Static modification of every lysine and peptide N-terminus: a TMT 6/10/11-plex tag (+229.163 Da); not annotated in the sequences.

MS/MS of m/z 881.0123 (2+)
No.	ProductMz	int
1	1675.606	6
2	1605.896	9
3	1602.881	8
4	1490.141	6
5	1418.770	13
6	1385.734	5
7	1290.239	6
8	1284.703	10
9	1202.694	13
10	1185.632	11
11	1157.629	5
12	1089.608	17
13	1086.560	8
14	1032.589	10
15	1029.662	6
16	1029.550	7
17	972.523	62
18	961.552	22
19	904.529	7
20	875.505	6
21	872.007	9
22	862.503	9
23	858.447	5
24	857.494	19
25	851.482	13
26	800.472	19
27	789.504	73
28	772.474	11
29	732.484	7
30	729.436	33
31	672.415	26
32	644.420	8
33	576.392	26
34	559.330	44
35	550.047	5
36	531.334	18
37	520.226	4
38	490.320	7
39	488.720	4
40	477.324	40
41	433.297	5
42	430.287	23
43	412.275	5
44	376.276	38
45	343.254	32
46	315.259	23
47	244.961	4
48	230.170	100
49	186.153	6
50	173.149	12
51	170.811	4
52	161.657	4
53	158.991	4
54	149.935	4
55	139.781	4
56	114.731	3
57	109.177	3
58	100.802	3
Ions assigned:
376.276: y1
477.324: y2
576.392: y3
732.484: y5
789.504: y6
904.529: y7
961.552: y8
1032.589: y9
1089.608: y10
1202.694: y11
1418.770: y13
343.254: b1
430.287: b2
559.330: b3
672.415: b4
729.436: b5
800.472: b6
857.494: b7
972.523: b8
1029.550: b9
1086.560: b10
1185.632: b11
1284.703: b12
772.474: y6-NH3
412.275: b2-H2O
315.259: a1
531.334: a3
644.420: a4
872.007: precursor-H2O++
230.170: intact tag
Plausible peptides:
1. ISELGAGN(deam)GGVVTK | 99%
Elemental formula: C71[13C]8H135N17[15N]2O25
Explained intensity: 82%
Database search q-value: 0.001
Residues the ladder does not order: none

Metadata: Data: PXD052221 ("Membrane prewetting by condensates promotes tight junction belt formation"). Species: Canis lupus familiaris. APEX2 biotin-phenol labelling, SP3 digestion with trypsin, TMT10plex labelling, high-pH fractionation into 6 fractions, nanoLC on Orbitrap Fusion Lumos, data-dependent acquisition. Recorded for this sample: strain: MDCK-II. The digesting enzyme was trypsin. The instrument in this experiment was Orbitrap Fusion Lumos.